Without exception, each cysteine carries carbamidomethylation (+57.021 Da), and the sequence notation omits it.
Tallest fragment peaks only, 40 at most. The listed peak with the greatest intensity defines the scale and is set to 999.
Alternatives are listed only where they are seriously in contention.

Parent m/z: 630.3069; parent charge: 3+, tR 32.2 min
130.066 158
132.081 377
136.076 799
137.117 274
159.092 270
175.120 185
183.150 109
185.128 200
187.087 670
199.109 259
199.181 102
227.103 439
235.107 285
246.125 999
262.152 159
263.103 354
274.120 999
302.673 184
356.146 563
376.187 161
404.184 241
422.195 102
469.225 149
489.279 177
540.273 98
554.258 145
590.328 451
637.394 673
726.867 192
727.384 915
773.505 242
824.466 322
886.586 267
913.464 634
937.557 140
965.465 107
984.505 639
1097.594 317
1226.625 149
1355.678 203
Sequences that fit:
- SWYPEELAWHTNLSR (very high)
Modified residues: none; Formula: C87H121N23O25; Monoisotopic mass: 1887.8904 Da; Backbone bonds with an ion: 12 of 14
Peak assignments: 136.076 -> Imm-Y, 159.092 -> Imm-W, 175.120 -> y1, 185.128 -> int(LA), 199.109 -> int(PE-28), 227.103 -> int(PE), 246.125 -> a2, 262.152 -> y2, 274.120 -> b2, 356.146 -> int(PEE), 489.279 -> y4, 540.273 -> int(PEELA), 590.328 -> y5, 726.867 -> y12(2+), 727.384 -> y6, 913.464 -> y7, 984.505 -> y8, 1097.594 -> y9, 1226.625 -> y10, 1355.678 -> y11

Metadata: The biological source of the sample is Homo sapiens. Recorded for this sample: material: cultured colon cancer cells; method: Q Exactive LC-MS/MS. MS/MS fragmentation: HCD.